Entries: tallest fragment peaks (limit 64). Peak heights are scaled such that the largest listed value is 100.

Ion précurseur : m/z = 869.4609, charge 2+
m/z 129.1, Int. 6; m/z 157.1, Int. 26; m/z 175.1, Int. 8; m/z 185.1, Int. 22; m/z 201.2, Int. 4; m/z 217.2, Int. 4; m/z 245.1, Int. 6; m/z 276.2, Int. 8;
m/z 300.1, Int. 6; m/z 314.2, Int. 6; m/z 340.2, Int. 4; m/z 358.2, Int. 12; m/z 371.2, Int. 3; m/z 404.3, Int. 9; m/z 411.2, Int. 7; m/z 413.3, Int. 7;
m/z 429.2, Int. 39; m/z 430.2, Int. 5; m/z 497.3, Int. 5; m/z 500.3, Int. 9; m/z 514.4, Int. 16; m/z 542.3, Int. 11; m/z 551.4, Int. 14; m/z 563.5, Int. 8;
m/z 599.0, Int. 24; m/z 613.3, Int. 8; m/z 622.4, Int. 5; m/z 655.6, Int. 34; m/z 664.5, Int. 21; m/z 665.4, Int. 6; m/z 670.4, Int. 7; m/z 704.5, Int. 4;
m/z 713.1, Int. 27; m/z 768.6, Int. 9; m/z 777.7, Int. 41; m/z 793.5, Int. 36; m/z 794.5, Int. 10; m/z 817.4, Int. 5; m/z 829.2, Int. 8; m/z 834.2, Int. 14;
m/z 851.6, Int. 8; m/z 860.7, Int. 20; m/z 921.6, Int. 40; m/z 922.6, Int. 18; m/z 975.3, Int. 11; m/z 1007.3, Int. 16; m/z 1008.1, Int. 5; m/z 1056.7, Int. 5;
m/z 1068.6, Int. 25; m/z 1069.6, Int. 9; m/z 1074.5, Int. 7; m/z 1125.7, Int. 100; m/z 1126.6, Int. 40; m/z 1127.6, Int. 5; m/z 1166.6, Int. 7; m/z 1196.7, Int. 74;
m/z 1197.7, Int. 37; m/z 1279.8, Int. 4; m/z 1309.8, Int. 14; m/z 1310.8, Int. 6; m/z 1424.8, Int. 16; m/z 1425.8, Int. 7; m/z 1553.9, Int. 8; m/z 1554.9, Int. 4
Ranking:
1. ALEDLAGFKELFQTR (0.99)
Intensity explained: 86%
Bond coverage: 14 of 14
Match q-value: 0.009
Organism: Homo sapiens
Termini: one end was not made by the enzyme
Stretches of unproven order: none
Assigned peaks:
y1 175.1
y2 276.2
y3 404.3
y4 551.4
y5 664.5
y6 793.5
y7 921.6
y8 1068.6
y9 1125.7
y9++ 563.5
y10 1196.7
y10++ 599.0
y11 1309.8
y11++ 655.6
y12 1424.8
y12++ 713.1
y13 1553.9
y13++ 777.7
y14++ 834.2
b2 185.1
b3 314.2
b4 429.2
b5 542.3
b6 613.3
b7 670.4
b8 817.4
b10 1074.5
y13-H2O++ 768.6
b4-H2O 411.2
a5 514.4
a2 or y1-H2O 157.1
prec-H2O++ 860.7
b4 iso1 430.2
y5 iso1 665.4
y6 iso1 794.5
y7 iso1 922.6
y8 iso1 1069.6
y9 iso1 1126.6
y10 iso1 1197.7
y11 iso1 1310.8
y12 iso1 1425.8
y13 iso1 1554.9

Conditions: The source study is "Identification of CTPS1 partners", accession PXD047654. Sample from Homo sapiens. The sample: strain: HEK293T; material: cells; extract: GFP-Trap immunoprecipitate, on-bead tryptic digest. enzyme=trypsin. Setup: Orbitrap Fusion, HCD. Low-resolution MS/MS; allow 0.5 m/z on fragment masses.